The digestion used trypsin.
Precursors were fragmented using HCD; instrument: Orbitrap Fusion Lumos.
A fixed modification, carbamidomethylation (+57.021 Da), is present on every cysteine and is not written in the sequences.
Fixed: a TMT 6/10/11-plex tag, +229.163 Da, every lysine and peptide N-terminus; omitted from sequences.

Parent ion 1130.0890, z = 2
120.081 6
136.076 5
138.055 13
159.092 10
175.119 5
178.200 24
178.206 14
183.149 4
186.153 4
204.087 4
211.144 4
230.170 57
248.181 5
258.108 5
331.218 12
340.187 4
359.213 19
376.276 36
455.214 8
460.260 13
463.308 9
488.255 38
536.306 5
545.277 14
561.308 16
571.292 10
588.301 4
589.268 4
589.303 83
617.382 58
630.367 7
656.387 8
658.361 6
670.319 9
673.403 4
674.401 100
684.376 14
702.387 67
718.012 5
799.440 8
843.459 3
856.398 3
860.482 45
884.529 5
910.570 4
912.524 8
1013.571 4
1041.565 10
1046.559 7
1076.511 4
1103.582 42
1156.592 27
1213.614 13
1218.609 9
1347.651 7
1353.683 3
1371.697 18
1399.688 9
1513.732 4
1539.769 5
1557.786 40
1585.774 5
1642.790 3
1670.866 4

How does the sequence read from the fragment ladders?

The neutral mass is 2258.163 Da for the 2+ precursor at m/z 1130.0890.

Reading from the C-terminal end, the y series starts at water plus a proton (19.018):
y1 376.276: +357.258 = K(+229.16)
y2 463.308: +87.032 = S
y4 617.382: +154.074 = possibly G + P
y5 674.401: +57.019 = G
y6 860.482: +186.081 = W
y7 1046.559: +186.077 = W
y8 1103.582: +57.023 = G
y9 1218.609: +115.027 = D
y10 1347.651: +129.042 = E
y12 1557.786: +210.135 = possibly L/I + P
y13 1670.866: +113.080 = L/I
How far from the last y ion to MH+? 588.30 = a gap, left open

b series read N-terminus first; origin at a proton (1.007):
b1 359.213: +358.206 = E with the terminal +229.16
b2 488.255: +129.042 = E
b3 589.303: +101.048 = T
b4 702.387: +113.084 = L/I
b5 799.440: +97.053 = P
b6 912.524: +113.084 = L/I
b7 1041.565: +129.041 = E
b8 1156.592: +115.027 = D
b9 1213.614: +57.022 = G
b10 1399.688: +186.074 = W
b11 1585.774: +186.086 = W
b12 1642.790: +57.016 = G

Result: EETLPLEDGWWG(154.074 Da)SK, incomplete where a mass is shown. Each L may be isoleucine.

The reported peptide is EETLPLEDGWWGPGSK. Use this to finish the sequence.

- PG: calculated 154.074, observed 154.074
The peptide's calculated mass is 2258.162 Da.

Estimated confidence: confident
Marked peaks: 376.276 (y1), 463.308 (y2), 617.382 (y4), 674.401 (y5), 860.482 (y6), 1046.559 (y7), 1103.582 (y8), 1218.609 (y9), 1347.651 (y10), 1557.786 (y12), 1670.866 (y13), 359.213 (b1), 488.255 (b2), 589.303 (b3), 702.387 (b4), 799.440 (b5), 912.524 (b6), 1041.565 (b7), 1156.592 (b8), 1213.614 (b9), 1399.688 (b10), 1585.774 (b11), 1642.790 (b12), 656.387 (y5-H2O), 843.459 (y6-NH3), 1539.769 (y12-H2O), 571.292 (b3-H2O), 684.376 (b4-H2O), 331.218 (a1), 460.260 (a2), 561.308 (a3), 884.529 (a6), 1013.571 (a7), 1371.697 (a10), 183.149 (internal LP-CO), 211.144 (internal LP), 340.187 (internal PLE), 455.214 (internal PLED), 159.092 (imm W), 230.170 (whole tag)